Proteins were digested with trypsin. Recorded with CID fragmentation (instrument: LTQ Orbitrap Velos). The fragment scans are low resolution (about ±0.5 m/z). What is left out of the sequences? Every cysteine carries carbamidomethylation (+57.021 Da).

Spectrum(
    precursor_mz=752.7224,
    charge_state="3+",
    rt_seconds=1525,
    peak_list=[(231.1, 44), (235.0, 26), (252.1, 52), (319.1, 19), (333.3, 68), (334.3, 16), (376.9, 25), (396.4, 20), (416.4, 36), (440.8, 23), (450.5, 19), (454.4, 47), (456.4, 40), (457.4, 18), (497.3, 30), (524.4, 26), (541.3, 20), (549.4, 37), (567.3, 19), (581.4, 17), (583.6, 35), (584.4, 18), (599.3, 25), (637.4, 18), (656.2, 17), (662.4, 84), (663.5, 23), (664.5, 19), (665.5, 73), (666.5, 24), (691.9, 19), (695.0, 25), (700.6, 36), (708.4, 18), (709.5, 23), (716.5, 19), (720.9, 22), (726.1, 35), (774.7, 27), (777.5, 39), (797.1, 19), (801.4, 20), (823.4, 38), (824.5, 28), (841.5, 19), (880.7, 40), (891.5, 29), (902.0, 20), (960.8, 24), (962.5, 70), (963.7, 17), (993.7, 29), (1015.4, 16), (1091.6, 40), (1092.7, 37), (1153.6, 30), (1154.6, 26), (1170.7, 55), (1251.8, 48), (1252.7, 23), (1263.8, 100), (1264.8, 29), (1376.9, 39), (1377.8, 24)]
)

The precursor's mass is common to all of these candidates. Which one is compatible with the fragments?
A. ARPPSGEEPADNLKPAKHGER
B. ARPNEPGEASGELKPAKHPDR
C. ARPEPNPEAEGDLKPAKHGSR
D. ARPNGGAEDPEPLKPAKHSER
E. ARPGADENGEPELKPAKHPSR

Answer: C
The counts of b and y ions that match are 6 for A, 5 for B, 21 for C, 10 for D and 7 for E.

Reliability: firm
Interpreted peaks:
ion	m/z
b12	1263.8
b6	665.5
b9	962.5
b6²⁺	333.3
b4	454.4
b10	1091.6
y4	456.4
y8	880.7
b13	1376.9
y11²⁺	583.6
y9	993.7
b8	891.5
b12 iso1	1264.8
y7²⁺	376.9
b20³⁺	695.0
b18-H2O²⁺	960.8
b6 iso1	666.5
b13 iso1	1377.8
y17²⁺	902.0
y5-NH3	567.3
a6 or y6-H2O	637.4
b9 iso1	963.7
y19²⁺	1015.4